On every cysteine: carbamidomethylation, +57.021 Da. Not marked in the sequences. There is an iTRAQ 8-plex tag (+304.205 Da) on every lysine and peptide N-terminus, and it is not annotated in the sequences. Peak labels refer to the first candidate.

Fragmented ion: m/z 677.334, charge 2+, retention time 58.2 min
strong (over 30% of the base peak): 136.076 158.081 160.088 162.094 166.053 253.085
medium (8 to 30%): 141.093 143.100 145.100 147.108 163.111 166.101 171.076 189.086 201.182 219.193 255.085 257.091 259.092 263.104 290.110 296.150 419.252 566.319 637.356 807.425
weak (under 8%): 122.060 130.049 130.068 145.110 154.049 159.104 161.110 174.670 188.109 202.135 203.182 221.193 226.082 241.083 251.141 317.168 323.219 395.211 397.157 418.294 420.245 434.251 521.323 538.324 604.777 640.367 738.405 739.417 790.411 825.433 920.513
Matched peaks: 166.053 y1, 253.085 y2, 419.252 b1, 566.319 b2, 637.356 b3, 738.405 b4, 825.433 b5, 189.086 y2-CH4SO, 807.425 b5-H2O, 920.513 b6-H2O, 538.324 a2, 136.076 imm Y
Sequence: NFATSLYSM[Oxidation] [99%]
Modified residues: oxidation on M9 | Theoretical neutral mass: 1352.6589 Da | Share of listed intensity explained: 27% | Bonds covered: 7 of 8 | From protein: Annexin A5 (ANXA5, P08758) | Position in protein: 291-299 | Organism: Homo sapiens | Precursor neutral mass: 1352.653 Da | Peptide ends: one end was not made by the enzyme

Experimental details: The origin of the sample is Homo sapiens. The sample: material: uterosacral ligament connective tissue. Digest: trypsin. What were the spectra measured on? Q Exactive.